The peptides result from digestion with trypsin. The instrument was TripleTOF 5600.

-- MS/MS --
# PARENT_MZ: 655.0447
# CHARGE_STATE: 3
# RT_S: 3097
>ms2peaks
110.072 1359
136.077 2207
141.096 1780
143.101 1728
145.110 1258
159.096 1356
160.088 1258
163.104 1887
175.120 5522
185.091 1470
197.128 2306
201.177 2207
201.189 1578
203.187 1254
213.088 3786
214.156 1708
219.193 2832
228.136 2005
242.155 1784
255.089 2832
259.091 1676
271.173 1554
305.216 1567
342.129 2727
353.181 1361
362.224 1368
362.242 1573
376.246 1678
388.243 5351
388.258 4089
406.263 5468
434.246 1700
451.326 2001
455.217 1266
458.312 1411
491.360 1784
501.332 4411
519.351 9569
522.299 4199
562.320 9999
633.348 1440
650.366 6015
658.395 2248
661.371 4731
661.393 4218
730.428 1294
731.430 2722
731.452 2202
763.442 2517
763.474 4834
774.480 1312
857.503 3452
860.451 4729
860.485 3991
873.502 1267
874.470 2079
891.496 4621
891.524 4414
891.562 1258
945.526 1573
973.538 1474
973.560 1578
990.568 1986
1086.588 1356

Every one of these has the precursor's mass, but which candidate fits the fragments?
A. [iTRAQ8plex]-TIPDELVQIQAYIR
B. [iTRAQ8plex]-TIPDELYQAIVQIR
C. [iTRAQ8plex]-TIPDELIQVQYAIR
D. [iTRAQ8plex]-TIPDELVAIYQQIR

A

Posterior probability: 0.99
Matched peaks: [(136.077, "immonium Y"), (175.120, "y1"), (271.173, "y2-NH3"), (305.216, "cleaved tag"), (342.129, "int. PDE"), (406.263, "b1"), (434.246, "y3-NH3"), (455.217, "int. IPDE"), (491.360, "a2"), (501.332, "b2-H2O"), (519.351, "b2"), (522.299, "y4"), (633.348, "y5-NH3"), (650.366, "y5"), (731.430, "b4"), (763.442, "y6"), (860.451, "b5"), (874.470, "y7-NH3"), (891.496, "y7"), (973.538, "y8-NH3"), (973.560, "b6"), (990.568, "y8")]